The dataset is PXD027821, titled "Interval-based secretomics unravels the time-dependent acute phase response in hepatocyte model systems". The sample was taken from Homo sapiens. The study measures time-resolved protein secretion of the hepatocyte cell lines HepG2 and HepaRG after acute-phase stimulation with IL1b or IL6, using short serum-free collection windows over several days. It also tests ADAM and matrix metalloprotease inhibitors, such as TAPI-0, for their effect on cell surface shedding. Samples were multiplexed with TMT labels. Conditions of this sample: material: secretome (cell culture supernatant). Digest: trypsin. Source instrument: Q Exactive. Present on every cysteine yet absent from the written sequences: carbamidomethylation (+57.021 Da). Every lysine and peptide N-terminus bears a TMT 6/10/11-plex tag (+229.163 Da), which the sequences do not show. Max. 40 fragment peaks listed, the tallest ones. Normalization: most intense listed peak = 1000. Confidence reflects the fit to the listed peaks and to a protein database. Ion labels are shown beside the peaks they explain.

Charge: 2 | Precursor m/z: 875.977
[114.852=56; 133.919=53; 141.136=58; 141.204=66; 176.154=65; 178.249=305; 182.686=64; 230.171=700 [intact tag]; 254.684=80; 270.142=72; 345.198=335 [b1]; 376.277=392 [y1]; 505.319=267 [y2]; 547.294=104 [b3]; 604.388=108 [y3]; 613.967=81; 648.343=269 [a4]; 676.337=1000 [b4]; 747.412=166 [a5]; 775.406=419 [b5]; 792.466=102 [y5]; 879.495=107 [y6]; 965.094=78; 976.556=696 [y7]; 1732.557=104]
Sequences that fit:
- DTTEVPSSTVEK [99%]
Mods: only the fixed ones
Formula: C69[13C]8H129N15[15N]2O28
Calculated mass: 1749.9402 Da
Backbone bonds with an ion: 9 of 11
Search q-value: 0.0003
Taxon: Homo sapiens
Precursor neutral mass: 1749.939 Da
Stretches of unproven order: S8-T9